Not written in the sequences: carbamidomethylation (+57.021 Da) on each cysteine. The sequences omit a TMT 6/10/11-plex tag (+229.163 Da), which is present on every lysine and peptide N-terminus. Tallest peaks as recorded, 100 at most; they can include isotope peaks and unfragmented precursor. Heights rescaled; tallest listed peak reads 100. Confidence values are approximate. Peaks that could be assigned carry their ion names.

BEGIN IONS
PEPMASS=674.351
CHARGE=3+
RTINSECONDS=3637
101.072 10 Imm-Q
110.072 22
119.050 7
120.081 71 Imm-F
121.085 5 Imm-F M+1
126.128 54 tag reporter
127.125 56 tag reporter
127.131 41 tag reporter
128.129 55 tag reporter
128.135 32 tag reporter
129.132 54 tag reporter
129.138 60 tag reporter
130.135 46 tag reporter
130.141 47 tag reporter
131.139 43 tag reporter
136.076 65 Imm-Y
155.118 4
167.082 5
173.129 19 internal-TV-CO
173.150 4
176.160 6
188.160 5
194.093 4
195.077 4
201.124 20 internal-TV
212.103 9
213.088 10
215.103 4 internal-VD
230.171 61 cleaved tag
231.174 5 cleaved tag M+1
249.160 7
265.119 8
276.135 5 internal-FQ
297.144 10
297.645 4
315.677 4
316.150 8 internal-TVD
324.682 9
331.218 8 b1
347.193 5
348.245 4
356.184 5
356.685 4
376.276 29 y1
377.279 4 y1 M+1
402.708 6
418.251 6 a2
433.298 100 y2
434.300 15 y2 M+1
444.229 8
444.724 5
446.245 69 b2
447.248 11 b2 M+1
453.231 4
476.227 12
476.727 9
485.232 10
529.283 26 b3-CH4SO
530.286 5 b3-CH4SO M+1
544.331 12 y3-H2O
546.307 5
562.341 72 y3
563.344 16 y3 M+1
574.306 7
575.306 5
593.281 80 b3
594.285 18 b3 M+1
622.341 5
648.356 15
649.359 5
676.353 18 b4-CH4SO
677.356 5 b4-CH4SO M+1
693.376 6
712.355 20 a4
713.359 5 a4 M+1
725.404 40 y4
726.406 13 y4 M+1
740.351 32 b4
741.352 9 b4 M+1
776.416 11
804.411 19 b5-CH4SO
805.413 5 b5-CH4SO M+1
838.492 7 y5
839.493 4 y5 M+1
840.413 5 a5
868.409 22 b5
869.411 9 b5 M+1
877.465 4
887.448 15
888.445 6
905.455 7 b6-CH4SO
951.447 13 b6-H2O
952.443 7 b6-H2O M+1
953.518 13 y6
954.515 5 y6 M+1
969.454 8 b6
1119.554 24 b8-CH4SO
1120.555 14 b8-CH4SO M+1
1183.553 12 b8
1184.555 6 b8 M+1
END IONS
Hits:
- TDM[Oxidation]FQTVDLYEGK (prob. 0.99)
Modifications: oxidation on M3
Chemical formula: C84[13C]8H143N17[15N]2O29S
Calculated mass: 2020.0229 Da
Matched intensity: 85%
Bond coverage: 12 of 12
Source protein: Transgelin (Tagln, P37804)
Measured neutral mass: 2020.031 Da

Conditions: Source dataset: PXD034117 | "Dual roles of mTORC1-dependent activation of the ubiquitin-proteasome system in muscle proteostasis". The specimen is from Mus musculus. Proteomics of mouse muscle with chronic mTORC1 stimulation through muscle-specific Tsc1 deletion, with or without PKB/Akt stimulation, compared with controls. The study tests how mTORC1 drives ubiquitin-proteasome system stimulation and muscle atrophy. Sample details: material: skeletal muscle. Proteins were proteolysed with trypsin. Recorded on Q Exactive HF.